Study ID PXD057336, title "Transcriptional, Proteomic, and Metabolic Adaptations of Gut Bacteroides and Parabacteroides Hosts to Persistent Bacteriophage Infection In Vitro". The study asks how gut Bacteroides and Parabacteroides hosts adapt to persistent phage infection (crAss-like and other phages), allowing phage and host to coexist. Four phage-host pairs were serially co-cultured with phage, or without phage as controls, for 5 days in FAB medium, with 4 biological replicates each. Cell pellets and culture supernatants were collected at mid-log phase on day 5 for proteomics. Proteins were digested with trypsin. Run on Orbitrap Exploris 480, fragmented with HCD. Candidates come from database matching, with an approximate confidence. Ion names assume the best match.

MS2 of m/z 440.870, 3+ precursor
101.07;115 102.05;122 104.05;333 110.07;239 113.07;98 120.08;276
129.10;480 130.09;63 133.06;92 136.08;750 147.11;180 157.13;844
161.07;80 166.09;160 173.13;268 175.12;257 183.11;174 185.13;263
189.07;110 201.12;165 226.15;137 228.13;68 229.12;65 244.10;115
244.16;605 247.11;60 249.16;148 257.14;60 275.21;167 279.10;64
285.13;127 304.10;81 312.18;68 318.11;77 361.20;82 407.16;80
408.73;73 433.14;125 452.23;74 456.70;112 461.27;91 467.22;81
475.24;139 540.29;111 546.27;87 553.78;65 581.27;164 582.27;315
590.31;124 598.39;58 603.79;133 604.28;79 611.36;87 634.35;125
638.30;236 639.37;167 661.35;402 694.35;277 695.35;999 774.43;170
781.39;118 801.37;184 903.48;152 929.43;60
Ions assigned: y1 175.12 | y2 312.18 | y3 475.24 | y4 638.30 | y5 801.37 | y6 929.43 | y6-NH3 2+ 456.70 | a2 249.16 | Imm-Q 101.07 | Imm-H 110.07 | Imm-Y 136.08
Likeliest peptide: LYDQYYYHR
Reliability: very strong
Molecular formula: C63H81N15O17
Calculated monoisotopic mass: 1319.5935 Da
Bond coverage: 6 of 8
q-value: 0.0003